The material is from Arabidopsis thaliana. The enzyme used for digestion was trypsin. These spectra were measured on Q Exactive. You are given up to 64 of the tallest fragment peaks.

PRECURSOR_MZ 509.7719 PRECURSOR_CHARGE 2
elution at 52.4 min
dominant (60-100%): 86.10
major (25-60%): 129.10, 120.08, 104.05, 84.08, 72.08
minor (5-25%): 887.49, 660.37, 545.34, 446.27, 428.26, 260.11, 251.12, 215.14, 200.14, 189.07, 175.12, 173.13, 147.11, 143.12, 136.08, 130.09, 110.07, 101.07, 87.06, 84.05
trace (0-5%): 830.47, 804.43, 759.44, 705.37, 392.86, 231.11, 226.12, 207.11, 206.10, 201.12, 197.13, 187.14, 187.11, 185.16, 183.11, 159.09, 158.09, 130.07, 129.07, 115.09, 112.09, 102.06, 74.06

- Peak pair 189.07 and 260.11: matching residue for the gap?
  Taking the difference yields 71.04, in agreement with alanine (A), residue mass 71.04.

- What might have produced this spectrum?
  MGAVDVLTGR
Confidence: secure
Could also be: nothing close

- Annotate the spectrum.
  {"72.08": "immonium V", "74.06": "immonium T", "86.10": "immonium L/I", "101.07": "int GA-CO", "104.05": "immonium M", "112.09": "immonium R-NH3", "129.07": "int GA", "158.09": "y1-NH3+", "175.12": "y1+", "187.14": "int LT-CO", "189.07": "b2+", "197.13": "int LT-H2O", "215.14": "int LT", "260.11": "b3+", "428.26": "y4-H2O+", "446.27": "y4+", "545.34": "y5+", "660.37": "y6+", "759.44": "y7+", "887.49": "y9+"}